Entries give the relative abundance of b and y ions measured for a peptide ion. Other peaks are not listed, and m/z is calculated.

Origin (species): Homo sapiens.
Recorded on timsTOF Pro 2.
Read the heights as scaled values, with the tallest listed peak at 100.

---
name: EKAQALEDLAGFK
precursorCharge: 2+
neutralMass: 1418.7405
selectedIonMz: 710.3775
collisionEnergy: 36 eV
peakList:
  294.181: 67  # y2
  329.182: 23  # b3
  351.203: 49  # y3
  457.241: 52  # b4
  528.278: 96  # b5
  535.324: 51  # y5
  641.362: 47  # b6
  650.351: 100  # y6
  770.404: 62  # b7
  779.393: 35  # y7
  885.431: 78  # b8
  892.477: 69  # y8
  963.515: 50  # y9
  1091.573: 30  # y10
  1126.574: 32  # b11
  1162.610: 47  # y11

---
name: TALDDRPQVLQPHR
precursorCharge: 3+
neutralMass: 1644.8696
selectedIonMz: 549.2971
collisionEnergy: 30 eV
peakList:
  286.176: 20  # b3
  312.178: 15  # y2
  375.224: 24  # y6++
  409.231: 58  # y3
  449.225: 7  # b8++
  498.759: 15  # b9++
  537.289: 32  # y4
  565.831: 21  # y9++
  623.344: 41  # y10++
  650.373: 20  # y5
  680.858: 61  # y11++
  737.400: 100  # y12++
  749.442: 14  # y6
  772.918: 52  # y13++
  877.500: 3  # y7
  897.442: 13  # b8
  974.553: 15  # y8
  996.511: 9  # b9

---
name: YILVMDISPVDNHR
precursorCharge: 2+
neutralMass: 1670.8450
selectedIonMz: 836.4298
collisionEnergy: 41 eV
peakList:
  277.155: 46  # b2
  312.178: 67  # y2
  390.239: 100  # b3
  426.221: 44  # y3
  489.307: 97  # b4
  620.348: 93  # b5
  737.369: 63  # y6
  824.401: 90  # y7
  937.485: 79  # y8
  1052.512: 43  # y9
  1183.552: 49  # y10
  1282.621: 57  # y11

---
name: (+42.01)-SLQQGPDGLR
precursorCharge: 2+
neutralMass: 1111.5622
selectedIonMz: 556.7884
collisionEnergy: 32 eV
peakList:
  243.134: 41  # b2
  345.224: 100  # y3
  371.193: 36  # b3
  460.251: 44  # y4
  499.251: 64  # b4
  556.273: 43  # b5
  557.304: 78  # y5
  938.458: 15  # b9
  983.527: 20  # y9

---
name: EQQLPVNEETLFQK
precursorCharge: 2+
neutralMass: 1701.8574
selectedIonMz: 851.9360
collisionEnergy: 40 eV
peakList:
  258.108: 26  # b2
  386.167: 93  # b3
  422.240: 45  # y3
  499.251: 100  # b4
  535.324: 21  # y4
  596.304: 30  # b5
  636.372: 16  # y5
  695.372: 10  # b6
  765.414: 34  # y6
  894.457: 20  # y7
  1008.500: 58  # y8
  1067.500: 6  # b9
  1107.568: 29  # y9
  1168.548: 19  # b10
  1204.621: 36  # y10
  1281.632: 15  # b11
  1317.705: 4  # y11
  1445.763: 15  # y12
  1556.759: 13  # b13

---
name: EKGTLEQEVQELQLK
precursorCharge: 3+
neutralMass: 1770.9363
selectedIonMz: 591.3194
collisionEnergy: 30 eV
peakList:
  416.214: 64  # b4
  630.382: 19  # y5
  758.441: 100  # y6
  786.399: 52  # b7
  857.509: 55  # y7
  915.442: 17  # b8
  986.552: 35  # y8

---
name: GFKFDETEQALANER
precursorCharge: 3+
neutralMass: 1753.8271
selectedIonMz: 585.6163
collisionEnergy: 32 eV
peakList:
  301.666: 36  # y5++
  304.162: 24  # y2
  418.204: 22  # y3
  480.261: 48  # b4
  489.242: 75  # y4
  577.262: 16  # b10++
  595.287: 35  # b5
  602.326: 100  # y5
  673.363: 88  # y6
  724.330: 52  # b6
  726.344: 5  # b13++
  801.421: 57  # y7
  825.378: 15  # b7
  930.464: 21  # y8
  954.420: 24  # b8
  1082.479: 18  # b9
  1153.516: 10  # b10

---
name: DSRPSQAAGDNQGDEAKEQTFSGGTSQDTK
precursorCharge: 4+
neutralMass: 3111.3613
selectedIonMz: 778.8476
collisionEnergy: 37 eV
peakList:
  248.160: 55  # y2
  336.159: 35  # b6++
  340.167: 30  # y6++
  359.167: 48  # b3
  363.187: 10  # y3
  371.678: 100  # b7++
  397.188: 38  # y8++
  407.196: 21  # b8++
  435.707: 57  # b9++
  440.704: 63  # y9++
  491.246: 18  # y4
  493.220: 42  # b10++
  543.252: 29  # b5
  550.242: 49  # b11++
  578.278: 32  # y5
  614.271: 43  # b12++
  671.311: 92  # b6
  679.326: 31  # y6
  693.313: 31  # y13++
  736.347: 66  # y7
  742.348: 63  # b7
  757.360: 34  # y14++
  792.879: 28  # y15++
  793.369: 78  # y8
  813.385: 73  # b8
  857.400: 31  # y16++
  870.406: 26  # b9
  880.401: 79  # y9
  914.913: 38  # y17++
  943.424: 45  # y18++
  985.433: 44  # b10
  992.933: 29  # b19++
  1007.453: 38  # y19++
  1027.469: 23  # y10
  1043.457: 34  # b20++
  1064.475: 39  # y20++
  1099.476: 20  # b11
  1116.991: 38  # b21++
  1121.988: 32  # y21++
  1128.517: 18  # y11
  1150.499: 37  # y22++
  1186.018: 36  # y23++
  1217.529: 23  # b24++
  1221.536: 24  # y24++
  1599.663: 9  # b16

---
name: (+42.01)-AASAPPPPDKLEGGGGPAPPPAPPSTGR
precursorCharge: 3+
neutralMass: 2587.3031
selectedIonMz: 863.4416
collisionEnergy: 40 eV
peakList:
  272.124: 57  # b3
  307.666: 100  # y6++
  343.161: 27  # b4
  488.764: 78  # y10++
  537.267: 33  # b6
  614.326: 16  # y6
  637.325: 70  # b13++
  782.416: 41  # y8
  879.468: 51  # y9
  976.521: 35  # y10
  1087.578: 31  # b11
  1123.582: 52  # y24++
  1159.100: 57  # y25++
  1201.632: 16  # y13
  1315.675: 48  # y15
  1444.707: 24  # b16

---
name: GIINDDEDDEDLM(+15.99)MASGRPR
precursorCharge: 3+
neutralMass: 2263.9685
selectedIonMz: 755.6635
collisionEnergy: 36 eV
peakList:
  272.172: 79  # y2
  284.197: 50  # b3
  517.765: 55  # y9++
  639.800: 74  # y11++
  643.363: 35  # y6
  697.314: 52  # y12++
  754.827: 52  # y13++
  757.336: 60  # b7
  819.348: 82  # y14++
  872.363: 46  # b8
  876.862: 51  # y15++
  934.375: 58  # y16++
  991.397: 100  # y17++
  997.409: 36  # b18++
  1047.939: 67  # y18++